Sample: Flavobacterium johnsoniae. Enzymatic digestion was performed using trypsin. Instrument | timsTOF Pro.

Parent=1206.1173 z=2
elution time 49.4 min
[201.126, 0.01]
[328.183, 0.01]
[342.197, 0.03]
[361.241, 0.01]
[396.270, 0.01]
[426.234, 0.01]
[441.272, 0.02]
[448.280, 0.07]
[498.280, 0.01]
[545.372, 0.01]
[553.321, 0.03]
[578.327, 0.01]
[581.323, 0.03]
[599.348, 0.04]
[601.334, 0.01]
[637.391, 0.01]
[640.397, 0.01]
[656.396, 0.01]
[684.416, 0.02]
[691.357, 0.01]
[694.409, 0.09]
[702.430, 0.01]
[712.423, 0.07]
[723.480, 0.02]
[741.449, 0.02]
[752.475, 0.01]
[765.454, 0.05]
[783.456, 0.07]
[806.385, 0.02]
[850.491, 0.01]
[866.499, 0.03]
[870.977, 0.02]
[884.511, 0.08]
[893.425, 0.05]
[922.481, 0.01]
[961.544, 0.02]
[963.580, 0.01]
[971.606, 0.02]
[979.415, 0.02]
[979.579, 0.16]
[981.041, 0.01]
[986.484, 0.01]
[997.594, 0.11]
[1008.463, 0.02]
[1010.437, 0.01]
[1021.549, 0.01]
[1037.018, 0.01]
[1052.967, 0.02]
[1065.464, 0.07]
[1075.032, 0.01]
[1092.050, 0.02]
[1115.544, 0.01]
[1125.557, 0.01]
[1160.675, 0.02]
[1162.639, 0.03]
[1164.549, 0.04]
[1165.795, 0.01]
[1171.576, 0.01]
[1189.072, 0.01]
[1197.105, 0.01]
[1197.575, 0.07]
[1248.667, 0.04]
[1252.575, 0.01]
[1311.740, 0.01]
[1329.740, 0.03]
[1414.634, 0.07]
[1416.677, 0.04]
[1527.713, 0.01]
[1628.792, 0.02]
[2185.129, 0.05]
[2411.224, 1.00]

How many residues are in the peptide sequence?
It contains 23 residues.

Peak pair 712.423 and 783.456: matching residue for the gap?
With a residue mass of 71.037, alanine (A) matches the gap of 71.033.

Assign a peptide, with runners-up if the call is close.
EVLVGTLATIYSVGDSDNESTIK, 99%

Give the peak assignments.
precursor 2411.224 | b10-H2O 979.579 | b10 997.594 | b7-H2O 694.409 | b9 884.511 | y4 448.280 | b7 712.423 | y13 1414.634 | y10 1065.464 | b8 783.456 | y8 893.425 | b8-H2O 765.454 | b6 599.348 | y11 1164.549 | b6-H2O 581.323 | b3 342.197 | b9-H2O 866.499 | b11 1160.675 | y9 1008.463 | b4 441.272 | y7 806.385 | y15 1628.792 | y21^2 1092.050 | y14 1527.713 | precursor-H2O^2 1197.105 | y3 361.241 | a2 201.126 | y6 691.357

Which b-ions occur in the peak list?
b3, b4, b6, b7, b8, b9, b10 and b11.

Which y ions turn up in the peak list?
y3, y4, y6, y7, y8, y9, y10, y11, y13, y14, y15 and y21.

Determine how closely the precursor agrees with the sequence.
Error +3.5 ppm vs. calculated m/z 1206.1130.